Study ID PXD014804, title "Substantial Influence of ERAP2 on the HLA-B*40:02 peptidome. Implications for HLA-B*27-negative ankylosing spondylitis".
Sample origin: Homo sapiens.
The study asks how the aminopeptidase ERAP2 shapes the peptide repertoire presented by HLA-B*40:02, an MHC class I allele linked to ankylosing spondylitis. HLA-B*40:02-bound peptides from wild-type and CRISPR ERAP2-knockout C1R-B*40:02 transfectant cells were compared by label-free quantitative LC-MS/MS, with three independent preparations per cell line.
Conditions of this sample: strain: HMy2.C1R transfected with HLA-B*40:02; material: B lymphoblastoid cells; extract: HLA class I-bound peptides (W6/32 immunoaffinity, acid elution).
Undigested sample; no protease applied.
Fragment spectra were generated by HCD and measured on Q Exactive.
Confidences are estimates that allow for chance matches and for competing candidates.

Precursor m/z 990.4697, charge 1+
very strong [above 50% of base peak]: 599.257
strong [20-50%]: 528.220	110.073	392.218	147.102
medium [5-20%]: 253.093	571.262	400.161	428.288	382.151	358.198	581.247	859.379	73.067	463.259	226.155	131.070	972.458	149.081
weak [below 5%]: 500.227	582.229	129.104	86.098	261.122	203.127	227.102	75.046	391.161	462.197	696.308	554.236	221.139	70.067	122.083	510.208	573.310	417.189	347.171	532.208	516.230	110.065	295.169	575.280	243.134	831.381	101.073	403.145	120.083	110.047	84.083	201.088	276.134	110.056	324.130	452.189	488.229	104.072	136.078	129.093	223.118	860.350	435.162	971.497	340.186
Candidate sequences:
- HDFQAPYL, 99%
Mods: none; Molecular formula: C47H63N11O13; Intensity explained: 69%; Bond coverage: 6 of 7; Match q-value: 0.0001; Protein match: MICOS complex subunit MIC10 (MICOS10, Q5TGZ0); Protein positions: 60-67; Organism: Homo sapiens
Peak identities:
599.257 → b5
528.220 → b4
110.073 → immonium H
392.218 → y3
253.093 → b2
571.262 → a5
400.161 → b3
581.247 → b5-H2O
859.379 → b7
463.259 → y4
972.458 → precursor-H2O
500.227 → a4
582.229 → b5-NH3
86.098 → immonium L/I
261.122 → PY internal
391.161 → DFQ internal
462.197 → DFQA internal
696.308 → b6
70.067 → immonium P
510.208 → b4-H2O
347.171 → FQA internal
295.169 → y2
831.381 → a7
120.083 → immonium F
276.134 → FQ internal
136.078 → immonium Y